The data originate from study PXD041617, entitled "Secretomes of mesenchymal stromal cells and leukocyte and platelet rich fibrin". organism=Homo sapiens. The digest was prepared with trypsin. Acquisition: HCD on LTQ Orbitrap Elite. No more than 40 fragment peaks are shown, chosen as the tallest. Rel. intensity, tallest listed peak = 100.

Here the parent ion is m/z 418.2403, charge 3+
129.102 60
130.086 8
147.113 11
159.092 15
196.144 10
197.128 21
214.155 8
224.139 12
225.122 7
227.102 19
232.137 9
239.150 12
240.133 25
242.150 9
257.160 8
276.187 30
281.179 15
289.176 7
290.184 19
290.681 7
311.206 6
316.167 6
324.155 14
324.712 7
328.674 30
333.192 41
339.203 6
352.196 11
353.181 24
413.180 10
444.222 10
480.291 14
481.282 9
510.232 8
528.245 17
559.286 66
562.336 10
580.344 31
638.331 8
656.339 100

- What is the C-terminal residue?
  K (lysine).

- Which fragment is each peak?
  y1 +K at 147.113 | y2 +W at 333.192 | y4 +PE at 559.286 | y5 +P at 656.339 | y5++ at 328.674 | b2 +QL at 242.150 | y1-H2O at 129.102 | y1-NH3 at 130.086 | y2-NH3 at 316.167 | y3-H2O at 444.222 | y5-H2O at 638.331 | b2-H2O at 224.139 | b2-NH3 at 225.122 | b3-H2O at 352.196 | b3-NH3 at 353.181 | b4-H2O at 480.291 | b5-NH3 at 580.344 | b5-H2O++ at 290.184 | b6-NH3++ at 339.203 | a2 at 214.155 | internal-VP at 197.128 | internal-PE at 227.102 | internal-QK at 257.160 | internal-PPE at 324.155 | internal-PEW at 413.180 | internal-PPEW at 510.232 | imm W at 159.092

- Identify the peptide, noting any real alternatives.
  QLQKVPPEWK, 99%

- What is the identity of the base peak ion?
  m/z 656.339 = y5; the last 5 residues (PPEWK), charge 1+.